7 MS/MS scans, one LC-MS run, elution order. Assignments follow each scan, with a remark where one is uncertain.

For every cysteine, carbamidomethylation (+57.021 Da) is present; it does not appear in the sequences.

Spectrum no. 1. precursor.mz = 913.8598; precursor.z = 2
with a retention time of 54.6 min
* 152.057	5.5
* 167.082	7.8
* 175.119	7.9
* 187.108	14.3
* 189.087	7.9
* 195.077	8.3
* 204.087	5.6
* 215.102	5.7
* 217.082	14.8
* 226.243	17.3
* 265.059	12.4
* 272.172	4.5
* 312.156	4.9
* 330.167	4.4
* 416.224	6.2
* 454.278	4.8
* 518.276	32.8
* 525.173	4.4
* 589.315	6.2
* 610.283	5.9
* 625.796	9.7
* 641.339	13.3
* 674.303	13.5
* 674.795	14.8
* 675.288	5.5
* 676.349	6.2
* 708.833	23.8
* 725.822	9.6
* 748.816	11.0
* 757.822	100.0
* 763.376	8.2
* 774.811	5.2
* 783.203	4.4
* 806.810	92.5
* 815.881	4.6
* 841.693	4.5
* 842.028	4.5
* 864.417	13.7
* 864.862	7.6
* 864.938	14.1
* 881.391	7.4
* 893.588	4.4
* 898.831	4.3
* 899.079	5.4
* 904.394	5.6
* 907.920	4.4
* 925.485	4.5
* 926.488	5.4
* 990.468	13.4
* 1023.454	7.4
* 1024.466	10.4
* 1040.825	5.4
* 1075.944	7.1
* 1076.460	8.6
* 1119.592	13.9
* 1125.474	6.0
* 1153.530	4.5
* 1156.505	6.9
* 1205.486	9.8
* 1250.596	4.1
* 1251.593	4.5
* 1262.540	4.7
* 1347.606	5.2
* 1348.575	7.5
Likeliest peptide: DVPS[Phospho]PYGS[Phospho]TSSAPVM[Oxidation]R, probability 0.95
Elemental formula: C70H113N19O32P2S
Monoisotopic mass: 1825.6995 Da
Bonds covered: 9 of 15
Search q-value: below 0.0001
Neutral mass: 1825.705 Da
Matched peaks:
175.119  y1 +R
518.276  y4 +PVM[Oxidation]
589.315  y5 +A
676.349  y6 +S
763.376  y7 +S
864.417  y8 +T
1348.575  y12
806.810  y14++ +PS[Phospho]
215.102  b2 +DV
312.156  b3 +P
454.278  y4-CH4SO
990.468  y10-H3PO4
1153.530  y11-H3PO4
1250.596  y12-H3PO4
625.796  y12-H3PO4++
757.822  y14-H3PO4++
774.811  y14-CH4SO++
187.108  a2
864.862  p-H3PO4++
189.087  TS internal
265.059  PS[Phospho] internal
525.173  PS[Phospho]PY internal
1251.593  y12-H3PO4 13C

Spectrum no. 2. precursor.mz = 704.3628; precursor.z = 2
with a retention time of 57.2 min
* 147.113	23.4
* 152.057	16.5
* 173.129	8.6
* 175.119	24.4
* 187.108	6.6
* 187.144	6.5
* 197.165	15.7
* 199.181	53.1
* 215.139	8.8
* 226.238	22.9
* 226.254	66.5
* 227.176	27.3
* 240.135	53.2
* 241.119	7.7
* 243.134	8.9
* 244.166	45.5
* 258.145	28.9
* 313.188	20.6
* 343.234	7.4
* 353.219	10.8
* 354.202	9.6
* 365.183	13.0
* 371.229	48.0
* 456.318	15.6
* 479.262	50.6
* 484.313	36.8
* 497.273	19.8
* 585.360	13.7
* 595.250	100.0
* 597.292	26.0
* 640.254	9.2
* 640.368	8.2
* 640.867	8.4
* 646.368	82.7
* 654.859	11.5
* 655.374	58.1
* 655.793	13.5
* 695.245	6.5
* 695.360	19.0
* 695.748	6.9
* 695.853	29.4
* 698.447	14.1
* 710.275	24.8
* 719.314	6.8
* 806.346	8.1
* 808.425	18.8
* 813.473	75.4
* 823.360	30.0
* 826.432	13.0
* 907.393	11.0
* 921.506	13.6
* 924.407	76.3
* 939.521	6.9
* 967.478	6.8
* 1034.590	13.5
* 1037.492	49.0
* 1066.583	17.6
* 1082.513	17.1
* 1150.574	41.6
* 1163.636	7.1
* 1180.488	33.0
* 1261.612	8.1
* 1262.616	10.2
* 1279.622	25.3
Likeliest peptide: KEIITLDPSS[Phospho]PK, probability 0.95
Elemental formula: C59H103N14O23P
Monoisotopic mass: 1406.7058 Da
Bonds covered: 9 of 11
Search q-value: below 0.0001
Neutral mass: 1406.711 Da
Matched peaks:
147.113  y1 +K
244.166  y2 +P
595.250  y5 +PSS[Phospho]
710.275  y6 +D
823.360  y7 +L
924.407  y8 +T
1037.492  y9 +I
1150.574  y10 +I
1279.622  y11 +E
258.145  b2 +KE
371.229  b3 +I
484.313  b4 +I
585.360  b5 +T
698.447  b6 +L
813.473  b7 +D
1261.612  b11
313.188  y3-H3PO4
497.273  y5-H3PO4
826.432  y8-H3PO4
939.521  y9-H3PO4
240.135  b2-H2O
241.119  b2-NH3
353.219  b3-H2O
354.202  b3-NH3
1066.583  b10-H3PO4
1163.636  b11-H3PO4
343.234  a3
456.318  a4
655.374  p-H3PO4++
695.360  p-H2O++
695.853  p-NH3++
187.144  IT-CO internal
199.181  II-CO internal
215.139  IT internal
227.176  II internal
243.134  EI internal
1262.616  b11 13C

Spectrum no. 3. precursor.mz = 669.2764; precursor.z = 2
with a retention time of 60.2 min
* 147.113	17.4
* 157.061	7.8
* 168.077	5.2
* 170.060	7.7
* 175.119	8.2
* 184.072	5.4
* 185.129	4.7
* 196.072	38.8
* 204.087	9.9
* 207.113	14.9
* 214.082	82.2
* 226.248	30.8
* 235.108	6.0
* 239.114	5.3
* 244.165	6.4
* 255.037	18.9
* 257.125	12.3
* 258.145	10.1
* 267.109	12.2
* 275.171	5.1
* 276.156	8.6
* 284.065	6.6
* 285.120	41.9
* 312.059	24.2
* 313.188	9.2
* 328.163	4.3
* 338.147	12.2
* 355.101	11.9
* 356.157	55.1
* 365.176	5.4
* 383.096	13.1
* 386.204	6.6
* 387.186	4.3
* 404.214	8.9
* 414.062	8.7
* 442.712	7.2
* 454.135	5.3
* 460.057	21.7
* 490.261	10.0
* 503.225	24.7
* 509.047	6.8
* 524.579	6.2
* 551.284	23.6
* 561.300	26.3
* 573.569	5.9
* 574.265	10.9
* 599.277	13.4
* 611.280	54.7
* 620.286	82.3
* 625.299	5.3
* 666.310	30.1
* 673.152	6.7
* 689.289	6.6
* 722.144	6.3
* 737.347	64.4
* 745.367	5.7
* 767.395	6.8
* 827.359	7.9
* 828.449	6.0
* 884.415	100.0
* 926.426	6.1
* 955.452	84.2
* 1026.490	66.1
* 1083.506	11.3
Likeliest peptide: SS[Phospho]GAAFADFQEK, probability 0.50 / S[Phospho]SGAAFADFQEK, probability 0.45
Same sequence; the site is what is uncertain.
Neutral mass: 1336.538 Da
Matched peaks for the first candidate:
147.113  y1 +K
276.156  y2 +E
404.214  y3 +Q
551.284  y4 +F
666.310  y5 +D
737.347  y6 +A
884.415  y7 +F
442.712  y7++
955.452  y8 +A
1026.490  y9 +A
1083.506  y10 +G
255.037  b2 +SS[Phospho]
312.059  b3 +G
383.096  b4 +A
454.135  b5 +A
258.145  y2-H2O
386.204  y3-H2O
387.186  y3-NH3
157.061  b2-H3PO4
214.082  b3-H3PO4
285.120  b4-H3PO4
356.157  b5-H3PO4
503.225  b6-H3PO4
574.265  b7-H3PO4
689.289  b8-H3PO4
284.065  a3
355.101  a4
620.286  p-H3PO4++

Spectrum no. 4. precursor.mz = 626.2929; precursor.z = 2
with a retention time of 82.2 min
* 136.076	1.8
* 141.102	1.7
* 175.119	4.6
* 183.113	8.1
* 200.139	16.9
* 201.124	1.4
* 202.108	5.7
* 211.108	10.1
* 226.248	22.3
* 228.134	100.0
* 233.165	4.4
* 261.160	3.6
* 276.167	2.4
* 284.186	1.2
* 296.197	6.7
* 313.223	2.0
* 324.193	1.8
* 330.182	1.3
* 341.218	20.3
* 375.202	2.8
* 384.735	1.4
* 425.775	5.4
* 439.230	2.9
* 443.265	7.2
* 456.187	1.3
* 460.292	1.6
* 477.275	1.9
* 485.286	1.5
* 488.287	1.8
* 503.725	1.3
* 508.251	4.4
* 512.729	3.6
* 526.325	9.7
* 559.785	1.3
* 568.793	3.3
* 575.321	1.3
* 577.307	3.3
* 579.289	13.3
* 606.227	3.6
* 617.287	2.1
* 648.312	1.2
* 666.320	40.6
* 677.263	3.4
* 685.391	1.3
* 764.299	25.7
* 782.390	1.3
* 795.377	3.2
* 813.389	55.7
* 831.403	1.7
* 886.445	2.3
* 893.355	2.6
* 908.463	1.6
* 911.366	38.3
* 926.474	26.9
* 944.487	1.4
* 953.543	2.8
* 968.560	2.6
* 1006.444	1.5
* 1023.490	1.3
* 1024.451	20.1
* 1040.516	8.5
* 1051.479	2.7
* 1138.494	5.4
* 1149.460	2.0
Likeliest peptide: INIFSAS[Phospho]YTR, probability 0.99
Elemental formula: C53H83N14O19P
Monoisotopic mass: 1250.5697 Da
Bonds covered: 9 of 9
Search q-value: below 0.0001
Neutral mass: 1250.571 Da
Matched peaks:
175.119  y1 +R
276.167  y2 +T
439.230  y3 +Y
606.227  y4 +S[Phospho]
677.263  y5 +A
764.299  y6 +S
911.366  y7 +F
456.187  y7++
1024.451  y8 +I
512.729  y8++
1138.494  y9 +N
228.134  b2 +IN
341.218  b3 +I
488.287  b4 +F
575.321  b5 +S
508.251  y4-H3PO4
579.289  y5-H3PO4
666.320  y6-H3PO4
813.389  y7-H3PO4
893.355  y7-H2O
926.474  y8-H3PO4
1006.444  y8-H2O
503.725  y8-H2O++
1040.516  y9-H3PO4
211.108  b2-NH3
324.193  b3-NH3
200.139  a2
313.223  a3
460.292  a4
577.307  p-H3PO4++
617.287  p-H2O++
233.165  IF-CO internal
261.160  IF internal
375.202  NIF internal
136.076  imm Y

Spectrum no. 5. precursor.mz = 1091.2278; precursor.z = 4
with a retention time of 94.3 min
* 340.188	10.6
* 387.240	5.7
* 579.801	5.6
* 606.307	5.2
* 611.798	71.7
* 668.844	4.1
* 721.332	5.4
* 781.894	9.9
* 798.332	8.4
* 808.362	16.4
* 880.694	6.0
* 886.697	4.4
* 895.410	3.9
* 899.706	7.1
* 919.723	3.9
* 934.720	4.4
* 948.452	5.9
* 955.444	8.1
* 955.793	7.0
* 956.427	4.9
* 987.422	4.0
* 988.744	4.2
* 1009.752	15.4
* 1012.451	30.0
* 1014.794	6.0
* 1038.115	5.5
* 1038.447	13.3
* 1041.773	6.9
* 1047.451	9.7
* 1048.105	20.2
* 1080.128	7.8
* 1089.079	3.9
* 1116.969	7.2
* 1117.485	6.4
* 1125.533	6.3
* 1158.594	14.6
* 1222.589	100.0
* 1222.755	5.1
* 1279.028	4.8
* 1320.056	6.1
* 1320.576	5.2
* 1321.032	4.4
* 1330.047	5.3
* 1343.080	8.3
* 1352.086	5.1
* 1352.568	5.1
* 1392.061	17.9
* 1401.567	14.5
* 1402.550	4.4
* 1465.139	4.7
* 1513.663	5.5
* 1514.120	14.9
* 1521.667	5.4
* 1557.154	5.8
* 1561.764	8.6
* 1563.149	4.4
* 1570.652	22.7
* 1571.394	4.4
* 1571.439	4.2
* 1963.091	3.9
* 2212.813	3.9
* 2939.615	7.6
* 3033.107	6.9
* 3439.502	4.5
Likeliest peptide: YQHHVGS[Phospho]APSSIHFNTQM[Oxidation]NCYTGSPEIPLGFSDM[Oxidation]GINR, probability 0.35 / YQHHVGSAPS[Phospho]SIHFNTQM[Oxidation]NCYTGSPEIPLGFSDM[Oxidation]GINR, probability 0.15 / YQHHVGSAPSS[Phospho]IHFNTQM[Oxidation]NCYTGSPEIPLGFSDM[Oxidation]GINR, probability 0.15 / YQHHVGSAPSSIHFNTQM[Oxidation]NCYTGS[Phospho]PEIPLGFSDM[Oxidation]GINR, probability 0.10
Same sequence; the site is what is uncertain.
Neutral mass: 4360.882 Da
Matched peaks for the first candidate:
606.307  y5
721.332  y6 +D
808.362  y7 +S
955.444  y8 +F
1012.451  y9 +G
1125.533  y10 +L
1222.589  y11 +P
611.798  y11++
1561.764  y14 +PEI
1116.969  b19++
798.332  b20+++ +C
1514.120  b26++
1009.752  b26+++
1570.652  b27++ +I
1047.451  b27+++
1117.485  b29+++ +PL
948.452  y9-CH4SO
1158.594  y11-CH4SO
579.801  y11-CH4SO++
895.410  y17-NH3++
1320.056  b22-H2O++
1352.086  b24-H3PO4++
1392.061  b24-H2O++
1465.139  b26-H3PO4++
1521.667  b27-H3PO4++
340.188  PEI internal

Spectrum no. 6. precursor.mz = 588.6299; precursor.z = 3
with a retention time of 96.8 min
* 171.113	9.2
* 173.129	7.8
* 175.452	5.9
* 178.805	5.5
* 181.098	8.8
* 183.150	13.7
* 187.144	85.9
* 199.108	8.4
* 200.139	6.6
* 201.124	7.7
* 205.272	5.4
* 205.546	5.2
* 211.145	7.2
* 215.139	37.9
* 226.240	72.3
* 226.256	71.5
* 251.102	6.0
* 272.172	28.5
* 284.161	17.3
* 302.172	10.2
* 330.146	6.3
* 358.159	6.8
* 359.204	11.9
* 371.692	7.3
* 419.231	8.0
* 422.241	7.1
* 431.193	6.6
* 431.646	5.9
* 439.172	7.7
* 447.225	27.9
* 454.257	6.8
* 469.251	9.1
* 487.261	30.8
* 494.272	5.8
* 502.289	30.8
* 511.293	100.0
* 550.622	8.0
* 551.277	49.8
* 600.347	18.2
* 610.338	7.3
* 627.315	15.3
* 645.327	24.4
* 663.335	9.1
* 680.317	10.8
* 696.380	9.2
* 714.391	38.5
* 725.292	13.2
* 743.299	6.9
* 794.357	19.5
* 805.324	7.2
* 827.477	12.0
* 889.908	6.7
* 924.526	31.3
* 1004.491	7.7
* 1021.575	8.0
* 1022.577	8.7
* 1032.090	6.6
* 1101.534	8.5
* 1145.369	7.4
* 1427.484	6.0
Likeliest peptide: TLS[Phospho]YPTPPLNLQSPR, probability 0.80 / TLSYPT[Phospho]PPLNLQSPR, probability 0.15
Same sequence; the site is what is uncertain.
Neutral mass: 1762.868 Da
Matched peaks for the first candidate:
272.172  y2 +PR
359.204  y3 +S
487.261  y4 +Q
600.347  y5 +L
714.391  y6 +N
827.477  y7 +L
924.526  y8 +P
1021.575  y9 +P
511.293  y9++
610.338  y11++ +PT
215.139  b2 +TL
743.299  b6
469.251  y4-H2O
696.380  y6-H2O
454.257  y8-NH3++
502.289  y9-H2O++
284.161  b3-H3PO4
447.225  b4-H3PO4
645.327  b6-H3PO4
725.292  b6-H2O
187.144  a2
171.113  PT-CO internal
181.098  PT-H2O internal
183.150  PL-CO internal
199.108  PT internal
211.145  PL internal
422.241  PPLN internal
1022.577  y9 13C

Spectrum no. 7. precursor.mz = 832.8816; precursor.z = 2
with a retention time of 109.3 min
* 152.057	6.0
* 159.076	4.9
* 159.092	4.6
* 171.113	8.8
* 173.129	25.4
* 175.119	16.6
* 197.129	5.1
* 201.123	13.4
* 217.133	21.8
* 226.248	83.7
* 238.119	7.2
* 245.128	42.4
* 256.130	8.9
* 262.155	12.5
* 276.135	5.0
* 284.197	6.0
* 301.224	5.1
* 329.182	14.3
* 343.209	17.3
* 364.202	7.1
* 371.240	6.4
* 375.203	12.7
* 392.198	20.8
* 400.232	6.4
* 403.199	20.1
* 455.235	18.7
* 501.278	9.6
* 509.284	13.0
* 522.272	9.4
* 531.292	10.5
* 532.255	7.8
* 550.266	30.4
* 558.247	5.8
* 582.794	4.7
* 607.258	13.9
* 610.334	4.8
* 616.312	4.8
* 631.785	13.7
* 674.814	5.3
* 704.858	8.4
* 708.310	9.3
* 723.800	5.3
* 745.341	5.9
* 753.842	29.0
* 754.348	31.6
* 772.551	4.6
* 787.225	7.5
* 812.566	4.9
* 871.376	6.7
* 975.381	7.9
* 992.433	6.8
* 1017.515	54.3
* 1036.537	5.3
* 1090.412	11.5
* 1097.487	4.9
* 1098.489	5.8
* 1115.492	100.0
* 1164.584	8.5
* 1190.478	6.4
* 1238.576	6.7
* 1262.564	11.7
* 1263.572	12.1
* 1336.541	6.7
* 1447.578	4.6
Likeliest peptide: ASPFFPFYTPS[Phospho]PAR, probability 0.99
Elemental formula: C78H106N17O22P
Monoisotopic mass: 1663.7436 Da
Bonds covered: 9 of 13
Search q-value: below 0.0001
Neutral mass: 1663.749 Da
Matched peaks:
175.119  y1 +R
343.209  y3 +PA
607.258  y5 +PS[Phospho]
708.310  y6 +T
871.376  y7 +Y
1115.492  y9 +PF
558.247  y9++
1262.564  y10 +F
631.785  y10++
753.842  y12++ +PF
159.076  b2 +AS
256.130  b3 +P
403.199  b4 +F
550.266  b5 +F
509.284  y5-H3PO4
610.334  y6-H3PO4
1017.515  y9-H3PO4
1097.487  y9-H2O
1164.584  y10-H3PO4
582.794  y10-H3PO4++
704.858  y12-H3PO4++
238.119  b3-H2O
532.255  b5-H2O
375.203  a4
522.272  a5
217.133  PF-CO internal
245.128  PF internal
392.198  PFF internal
754.348  y12++ 13C
1098.489  y9-H2O 13C
1263.572  y10 13C

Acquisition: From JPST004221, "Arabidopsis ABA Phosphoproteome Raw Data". The sample is from Arabidopsis thaliana. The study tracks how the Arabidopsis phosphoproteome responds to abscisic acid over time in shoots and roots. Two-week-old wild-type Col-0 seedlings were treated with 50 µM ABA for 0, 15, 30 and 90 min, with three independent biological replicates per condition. Experimental condition: strain: Col-0; genotype: wild type; material: shoot; treatment: abscisic acid (ABA); dose: 50 µM; time: 90 min; extract: phosphopeptide enrichment (HAMMOC). The digest was prepared with trypsin. MS/MS on Q Exactive, fragmentation by HCD.